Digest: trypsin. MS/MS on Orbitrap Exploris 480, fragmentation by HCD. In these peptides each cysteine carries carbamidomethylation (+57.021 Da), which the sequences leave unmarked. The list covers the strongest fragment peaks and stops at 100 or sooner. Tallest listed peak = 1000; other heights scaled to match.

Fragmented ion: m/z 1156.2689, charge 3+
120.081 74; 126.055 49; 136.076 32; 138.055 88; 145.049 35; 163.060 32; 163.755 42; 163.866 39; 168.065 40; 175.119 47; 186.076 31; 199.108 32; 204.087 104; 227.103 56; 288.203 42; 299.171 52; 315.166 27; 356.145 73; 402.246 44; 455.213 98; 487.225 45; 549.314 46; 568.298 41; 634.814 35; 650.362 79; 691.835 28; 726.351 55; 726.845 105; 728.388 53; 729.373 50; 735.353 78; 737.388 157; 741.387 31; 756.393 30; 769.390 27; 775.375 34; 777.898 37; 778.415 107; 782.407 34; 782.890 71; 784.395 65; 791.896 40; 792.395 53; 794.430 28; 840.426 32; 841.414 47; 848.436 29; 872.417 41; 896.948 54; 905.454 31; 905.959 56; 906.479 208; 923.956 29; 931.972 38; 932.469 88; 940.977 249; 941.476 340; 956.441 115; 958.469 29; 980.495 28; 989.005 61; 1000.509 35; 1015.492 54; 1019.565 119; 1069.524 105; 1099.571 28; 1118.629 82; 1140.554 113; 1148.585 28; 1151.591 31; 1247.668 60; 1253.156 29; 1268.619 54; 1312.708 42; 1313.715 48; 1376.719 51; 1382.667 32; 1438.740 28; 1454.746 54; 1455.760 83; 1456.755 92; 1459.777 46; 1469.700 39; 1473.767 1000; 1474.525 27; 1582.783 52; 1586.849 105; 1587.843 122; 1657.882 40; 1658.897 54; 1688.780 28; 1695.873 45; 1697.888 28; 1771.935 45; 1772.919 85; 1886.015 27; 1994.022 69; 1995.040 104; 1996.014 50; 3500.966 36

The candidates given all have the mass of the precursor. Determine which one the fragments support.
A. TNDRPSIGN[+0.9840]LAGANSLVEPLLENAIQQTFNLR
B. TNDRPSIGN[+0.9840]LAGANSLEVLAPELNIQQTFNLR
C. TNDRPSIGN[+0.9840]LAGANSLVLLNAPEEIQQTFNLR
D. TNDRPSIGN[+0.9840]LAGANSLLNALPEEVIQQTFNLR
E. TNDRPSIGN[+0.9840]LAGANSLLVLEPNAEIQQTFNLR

Choose D, TNDRPSIGN[+0.9840]LAGANSLLNALPEEVIQQTFNLR. How many b and y ions does each candidate match? 24 for A, 25 for B, 24 for C, 35 for D and 27 for E.

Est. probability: 0.99
Ion assignments: 120.081: immonium F, 175.119: y1, 199.108: internal PE-CO, 227.103: internal PE, 288.203: y2, 299.171: internal LNA, 315.166: internal NSL, 356.145: internal PEE, 402.246: y3, 455.213: internal PEEV, 487.225: b4, 549.314: y4, 568.298: internal PEEVI, 634.814: b13++, 650.362: y5, 691.835: b14++, 726.351: b15-H2O++, 726.845: b15-NH3++, 728.388: y12-H2O++, 735.353: b15++, 737.388: y12++, 778.415: y6, 782.890: b16-H2O++, 784.395: b7, 791.896: b16++, 792.395: b16++ iso1, 841.414: b8, 848.436: b17++, 896.948: b18-NH3++, 905.454: b18++, 905.959: b18++ iso1, 906.479: y7, 931.972: b19-H2O++, 932.469: b19-NH3++, 940.977: b19++, 941.476: b19++ iso1, 956.441: b9, 989.005: b20-NH3++, 1019.565: y8, 1069.524: b10, 1118.629: y9, 1140.554: b11, 1247.668: y10, 1268.619: b13, 1376.719: y11, 1382.667: b14, 1455.760: y12-H2O, 1456.755: y12-NH3, 1469.700: b15, 1473.767: y12, 1582.783: b16, 1586.849: y13, 1587.843: y13 iso1, 1657.882: y14, 1658.897: y14 iso1, 1695.873: b17, 1771.935: y15, 1994.022: b20, 1995.040: b20 iso1